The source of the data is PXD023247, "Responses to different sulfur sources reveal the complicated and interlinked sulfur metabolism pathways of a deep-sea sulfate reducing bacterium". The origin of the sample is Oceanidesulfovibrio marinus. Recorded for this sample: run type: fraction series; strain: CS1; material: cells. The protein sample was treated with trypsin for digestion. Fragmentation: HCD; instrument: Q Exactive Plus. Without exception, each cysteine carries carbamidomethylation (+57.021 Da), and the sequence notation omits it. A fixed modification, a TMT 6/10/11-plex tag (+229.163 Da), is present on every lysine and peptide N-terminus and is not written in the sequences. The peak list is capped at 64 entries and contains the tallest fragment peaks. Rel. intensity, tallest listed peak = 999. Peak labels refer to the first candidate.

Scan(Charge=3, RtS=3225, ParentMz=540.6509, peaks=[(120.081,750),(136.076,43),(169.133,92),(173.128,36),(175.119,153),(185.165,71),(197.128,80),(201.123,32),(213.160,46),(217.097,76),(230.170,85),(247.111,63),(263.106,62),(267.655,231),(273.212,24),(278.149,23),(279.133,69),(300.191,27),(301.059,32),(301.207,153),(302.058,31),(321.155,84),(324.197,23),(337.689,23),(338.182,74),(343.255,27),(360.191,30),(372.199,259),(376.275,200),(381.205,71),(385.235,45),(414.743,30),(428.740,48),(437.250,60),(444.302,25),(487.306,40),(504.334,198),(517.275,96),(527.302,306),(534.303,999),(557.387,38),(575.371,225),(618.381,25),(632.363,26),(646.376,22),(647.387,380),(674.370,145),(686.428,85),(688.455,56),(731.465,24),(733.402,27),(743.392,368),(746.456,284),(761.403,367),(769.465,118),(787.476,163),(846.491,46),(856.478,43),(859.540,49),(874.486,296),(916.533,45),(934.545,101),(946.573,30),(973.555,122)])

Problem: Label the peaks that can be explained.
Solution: y1 +R 175.119; y2 +Y 338.182; y3 +V 437.250; y4 +P 534.303; y4++ 267.655; y5 +I 647.387; y5++ 324.197; y6 +V 746.456; y7 +L 859.540; y8 +S 946.573; b1 +A 301.207; b3 +PE 527.302; b4 +F 674.370; b5 +S 761.403; b6 +L 874.486; b7 +V 973.555; y2-NH3 321.155; y4-NH3 517.275; b5-H2O 743.392; b6-H2O 856.478; a1 273.212; a4 646.376; a6 846.491; internal PV-CO 169.133; internal SL-CO 173.128; internal LV-CO 185.165; internal PV 197.128; internal SL 201.123; internal LV 213.160; internal SLV 300.191; internal PVY 360.191; imm(F) 120.081; imm(Y) 136.076; intact tag 230.170

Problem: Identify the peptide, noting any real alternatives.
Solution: APEFSLVIPVYR
Estimated confidence: very strong
Probably co-isolated: ITLETFLAQK/3 at m/z 541.34, with y1 376.275; b2 444.302; y2 504.334; b3 557.387; y3 575.371; b4 686.428; y4 688.455; b5 787.476; b6 934.545